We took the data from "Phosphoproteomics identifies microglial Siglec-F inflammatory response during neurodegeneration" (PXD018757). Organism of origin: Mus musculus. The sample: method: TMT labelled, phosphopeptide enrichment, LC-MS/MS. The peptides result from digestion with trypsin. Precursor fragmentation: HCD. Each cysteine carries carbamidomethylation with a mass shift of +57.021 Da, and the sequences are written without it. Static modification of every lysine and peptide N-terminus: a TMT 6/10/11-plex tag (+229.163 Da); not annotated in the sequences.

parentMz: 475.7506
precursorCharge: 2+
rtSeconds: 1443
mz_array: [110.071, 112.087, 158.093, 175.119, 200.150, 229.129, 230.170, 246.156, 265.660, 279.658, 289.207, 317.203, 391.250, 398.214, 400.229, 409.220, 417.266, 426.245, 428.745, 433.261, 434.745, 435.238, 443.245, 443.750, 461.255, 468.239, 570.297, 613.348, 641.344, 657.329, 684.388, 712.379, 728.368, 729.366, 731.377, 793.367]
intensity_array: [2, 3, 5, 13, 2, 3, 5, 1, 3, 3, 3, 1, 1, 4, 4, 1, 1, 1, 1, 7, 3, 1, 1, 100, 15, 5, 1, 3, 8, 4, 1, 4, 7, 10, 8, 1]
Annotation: 112.09 immonium R-NH3 | 158.09 y1-NH3 | 175.12 y1 | 229.13 y2-NH3 | 230.17 tag ion | 246.16 y2 | 289.21 a1 | 317.20 b1 | 426.25 y4-CH4SO | 433.26 a3 | 443.25 b3-H2O | 443.75 p-CH4SO 2+ | 461.26 b3 | 570.30 y6-CH4SO | 641.34 b5-CH4SO | 712.38 b6-CH4SO
First choice: SGSPM[Oxidation]AR
Confidence: almost certain, 98%
Modifications: oxidation on M5 | Chemical formula: C35[13C]4H68N11[15N]O13S | Intensity explained: 72% | Observed mass: 949.487 Da